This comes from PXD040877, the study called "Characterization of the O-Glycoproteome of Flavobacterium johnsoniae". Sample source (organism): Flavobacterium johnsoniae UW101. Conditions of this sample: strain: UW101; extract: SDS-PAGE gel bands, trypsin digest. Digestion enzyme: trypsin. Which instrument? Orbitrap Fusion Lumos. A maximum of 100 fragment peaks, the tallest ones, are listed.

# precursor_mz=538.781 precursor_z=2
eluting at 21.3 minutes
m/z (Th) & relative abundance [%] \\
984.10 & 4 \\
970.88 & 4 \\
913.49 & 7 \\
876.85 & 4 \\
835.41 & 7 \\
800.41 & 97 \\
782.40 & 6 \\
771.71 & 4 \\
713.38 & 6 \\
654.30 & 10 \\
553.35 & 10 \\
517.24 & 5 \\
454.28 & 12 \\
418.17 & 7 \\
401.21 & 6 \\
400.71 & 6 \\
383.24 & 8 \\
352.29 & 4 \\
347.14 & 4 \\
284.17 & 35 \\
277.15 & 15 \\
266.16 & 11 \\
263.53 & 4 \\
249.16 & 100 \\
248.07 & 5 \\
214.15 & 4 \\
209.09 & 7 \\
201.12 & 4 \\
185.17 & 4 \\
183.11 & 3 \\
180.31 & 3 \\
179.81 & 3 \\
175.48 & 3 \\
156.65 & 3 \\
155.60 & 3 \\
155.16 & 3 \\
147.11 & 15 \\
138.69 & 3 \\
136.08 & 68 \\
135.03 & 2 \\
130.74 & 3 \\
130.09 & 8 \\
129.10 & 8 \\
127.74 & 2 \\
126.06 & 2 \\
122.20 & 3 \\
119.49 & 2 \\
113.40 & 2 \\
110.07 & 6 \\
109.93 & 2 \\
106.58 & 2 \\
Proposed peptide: YISC[Carbamidomethyl]VAVHK (prob. 99%)
Modifications: carbamidomethylation on C4
Elemental formula: C48H77N13O13S
Cleavages seen: 8 of 8
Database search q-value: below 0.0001
Taxon: Flavobacterium johnsoniae
Precursor neutral mass: 1075.547 Da
Order not fixed by the main ion series: none
Peaks accounted for:
| m/z | ion |
|---|---|
| 110.07 | Imm-H |
| 129.10 | y1-H2O |
| 130.09 | y1-NH3 |
| 136.08 | Imm-Y |
| 147.11 | y1 |
| 183.11 | int IS-H2O |
| 201.12 | int IS |
| 248.07 | int SC[Carbamidomethyl] |
| 249.16 | a2 |
| 266.16 | y2-H2O |
| 277.15 | b2 |
| 284.17 | y2 |
| 347.14 | int SC[Carbamidomethyl]V |
| 383.24 | y3 |
| 400.71 | y7++ |
| 418.17 | int SC[Carbamidomethyl]VA |
| 454.28 | y4 |
| 553.35 | y5 |
| 713.38 | y6 |
| 782.40 | y7-H2O |
| 800.41 | y7 |
| 913.49 | y8 |